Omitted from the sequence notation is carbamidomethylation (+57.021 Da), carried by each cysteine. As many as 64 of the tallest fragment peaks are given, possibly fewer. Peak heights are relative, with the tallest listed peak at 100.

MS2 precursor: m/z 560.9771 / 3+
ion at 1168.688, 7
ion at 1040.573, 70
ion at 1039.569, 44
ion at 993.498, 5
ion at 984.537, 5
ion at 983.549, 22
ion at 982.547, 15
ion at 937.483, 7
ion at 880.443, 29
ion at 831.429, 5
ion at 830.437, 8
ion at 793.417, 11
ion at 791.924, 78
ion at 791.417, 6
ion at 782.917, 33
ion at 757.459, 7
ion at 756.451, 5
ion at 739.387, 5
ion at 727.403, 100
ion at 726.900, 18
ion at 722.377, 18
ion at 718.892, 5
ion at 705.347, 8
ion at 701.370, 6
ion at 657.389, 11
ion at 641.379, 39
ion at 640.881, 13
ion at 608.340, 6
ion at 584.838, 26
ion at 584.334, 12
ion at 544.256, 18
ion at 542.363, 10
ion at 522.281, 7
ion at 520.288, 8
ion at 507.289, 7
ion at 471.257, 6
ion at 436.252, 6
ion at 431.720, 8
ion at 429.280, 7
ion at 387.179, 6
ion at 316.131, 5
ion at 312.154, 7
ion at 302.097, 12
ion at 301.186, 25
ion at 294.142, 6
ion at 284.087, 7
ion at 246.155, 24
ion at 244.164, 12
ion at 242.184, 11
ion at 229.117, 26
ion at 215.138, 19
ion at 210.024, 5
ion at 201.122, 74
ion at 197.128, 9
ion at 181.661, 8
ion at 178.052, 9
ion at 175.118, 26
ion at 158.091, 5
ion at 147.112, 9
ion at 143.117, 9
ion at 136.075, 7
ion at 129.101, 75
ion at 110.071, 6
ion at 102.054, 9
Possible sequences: no peptide assigned

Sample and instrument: Sample from Mus musculus. The digesting enzyme was trypsin. These are HCD spectra acquired on Orbitrap Eclipse.